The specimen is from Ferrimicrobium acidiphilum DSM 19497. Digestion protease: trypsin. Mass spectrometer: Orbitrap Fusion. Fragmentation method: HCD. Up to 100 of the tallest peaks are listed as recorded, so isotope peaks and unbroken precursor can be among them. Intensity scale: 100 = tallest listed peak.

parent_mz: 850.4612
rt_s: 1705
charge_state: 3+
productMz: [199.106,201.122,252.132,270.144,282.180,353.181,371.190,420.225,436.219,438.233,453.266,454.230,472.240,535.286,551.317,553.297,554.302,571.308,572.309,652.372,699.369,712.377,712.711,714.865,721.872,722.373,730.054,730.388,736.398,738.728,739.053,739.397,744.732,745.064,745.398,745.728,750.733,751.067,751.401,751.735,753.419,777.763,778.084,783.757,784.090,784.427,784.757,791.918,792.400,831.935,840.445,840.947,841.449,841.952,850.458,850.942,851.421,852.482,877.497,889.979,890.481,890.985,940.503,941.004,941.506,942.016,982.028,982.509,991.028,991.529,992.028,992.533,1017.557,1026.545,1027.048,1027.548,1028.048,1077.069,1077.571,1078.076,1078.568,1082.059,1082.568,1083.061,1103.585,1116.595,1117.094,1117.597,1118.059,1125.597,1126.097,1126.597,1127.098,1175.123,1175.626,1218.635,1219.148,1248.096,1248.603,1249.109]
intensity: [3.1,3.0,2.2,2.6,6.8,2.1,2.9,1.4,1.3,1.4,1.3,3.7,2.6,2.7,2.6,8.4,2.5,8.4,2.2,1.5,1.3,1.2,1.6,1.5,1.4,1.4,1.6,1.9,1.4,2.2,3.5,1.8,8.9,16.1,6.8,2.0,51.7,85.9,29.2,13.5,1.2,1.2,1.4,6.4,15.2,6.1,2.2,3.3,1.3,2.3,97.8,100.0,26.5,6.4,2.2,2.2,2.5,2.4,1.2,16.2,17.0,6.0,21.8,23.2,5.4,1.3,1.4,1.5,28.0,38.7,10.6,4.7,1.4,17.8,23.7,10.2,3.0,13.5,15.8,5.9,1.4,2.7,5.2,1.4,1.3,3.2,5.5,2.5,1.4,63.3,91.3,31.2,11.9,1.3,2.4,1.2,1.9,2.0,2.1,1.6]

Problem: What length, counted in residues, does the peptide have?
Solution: A total of 24 residues.

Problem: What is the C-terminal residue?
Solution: Arginine, R.

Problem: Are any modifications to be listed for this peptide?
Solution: Modifications to report: none.

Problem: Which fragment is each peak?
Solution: 840.95 = y15 2+ isotope | 840.45 = y15 2+ | 1126.10 = y21 2+ isotope | 751.07 = y21 3+ isotope | 1125.60 = y21 2+ | 750.73 = y21 3+ | 991.53 = y18 2+ isotope | 1126.60 = y21 2+ 2nd isotope | 751.40 = y21 3+ 2nd isotope | 991.03 = y18 2+ | 841.45 = y15 2+ 2nd isotope | 1027.05 = y19 2+ isotope | 941.00 = y17 2+ isotope | 940.50 = y17 2+ | 1026.55 = y19 2+ | 890.48 = y16 2+ isotope | 889.98 = y16 2+ | 1077.57 = y20 2+ isotope | 784.09 = y22 3+ isotope | 751.74 = y21 3+ 3rd isotope | 1077.07 = y20 2+ | 1127.10 = y21 2+ 3rd isotope | 992.03 = y18 2+ 2nd isotope | 1027.55 = y19 2+ 2nd isotope | 571.31 = int(PTATTV) | 282.18 = b3-H2O | 783.76 = y22 3+ | 841.95 = y15 2+ 3rd isotope | 784.43 = y22 3+ 2nd isotope | 890.99 = y16 2+ 2nd isotope | 1078.08 = y20 2+ 2nd isotope | 1117.09 = y21-H2O 2+ isotope | 941.51 = y17 2+ 2nd isotope | 992.53 = y18 2+ 3rd isotope | 791.92 = y14 2+ | 1116.60 = y21-H2O 2+ | 199.11 = int(PT) | 1028.05 = y19 2+ 3rd isotope | 201.12 = b2 | 371.19 = int(PTAT) | 270.14 = int(PTA) | 472.24 = int(PTATT) | 551.32 = b6-H2O | 1117.60 = y21-H2O 2+ 2nd isotope | 1175.63 = y22 2+ isotope | 852.48 = b9-H2O | 831.94 = y15-NH3 2+ | 572.31 = int(PTATTV) isotope | 784.76 = y22 3+ 3rd isotope | 252.13 = int(PTA-H2O) | 850.46 = parent 3+ | 982.51 = y18-NH3 2+ | 652.37 = b7-H2O | 982.03 = y18-H2O 2+ | 1078.57 = y20 2+ 3rd isotope | 942.02 = y17 2+ 3rd isotope | 1175.12 = y22 2+ | 877.50 = y7-NH3 | 1218.64 = y23 2+ | 753.42 = b8-H2O

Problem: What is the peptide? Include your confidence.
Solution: {"LSVPTATTVPGQTSESVPIRPQQR": "99%"}